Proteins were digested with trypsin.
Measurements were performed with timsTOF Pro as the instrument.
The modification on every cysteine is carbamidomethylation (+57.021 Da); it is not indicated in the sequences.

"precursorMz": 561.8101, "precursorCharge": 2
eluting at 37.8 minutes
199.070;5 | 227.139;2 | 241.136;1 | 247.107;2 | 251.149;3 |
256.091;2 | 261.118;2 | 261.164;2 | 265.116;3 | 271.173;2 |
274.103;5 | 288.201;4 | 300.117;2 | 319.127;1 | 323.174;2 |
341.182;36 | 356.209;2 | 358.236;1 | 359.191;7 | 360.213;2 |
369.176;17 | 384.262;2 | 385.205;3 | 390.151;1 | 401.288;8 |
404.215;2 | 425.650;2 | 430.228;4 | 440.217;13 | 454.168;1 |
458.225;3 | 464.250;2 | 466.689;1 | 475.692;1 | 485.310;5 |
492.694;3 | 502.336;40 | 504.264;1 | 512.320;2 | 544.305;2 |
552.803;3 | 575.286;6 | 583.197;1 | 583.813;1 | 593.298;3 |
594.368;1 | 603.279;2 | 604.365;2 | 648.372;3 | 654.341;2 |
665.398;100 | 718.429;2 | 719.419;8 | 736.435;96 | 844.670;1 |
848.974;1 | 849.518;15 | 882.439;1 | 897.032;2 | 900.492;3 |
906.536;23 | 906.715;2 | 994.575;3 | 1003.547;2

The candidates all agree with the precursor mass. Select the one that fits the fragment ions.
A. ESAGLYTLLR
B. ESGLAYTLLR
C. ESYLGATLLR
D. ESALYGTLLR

B, ESGLAYTLLR. The counts of b and y ions that match are 6 for A, 9 for B, 4 for C and 4 for D.

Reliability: high, 99%
Assigned peaks: y2 288.201, y3 401.288, y4 502.336, y5 665.398, y6 736.435, y7 849.518, y8 906.536, b3 274.103, b5 458.225, y2-NH3 271.173, y3-NH3 384.262, y4-NH3 485.310, y5-NH3 648.372, y6-H2O 718.429, y6-NH3^2+ 360.213, b2-H2O 199.070, b3-H2O 256.091, b4-H2O 369.176, b5-H2O 440.217, b6-H2O 603.279, a5 430.228, precursor-H2O^2+ 552.803, int(YT-H2O) 247.107, int(YT) 265.116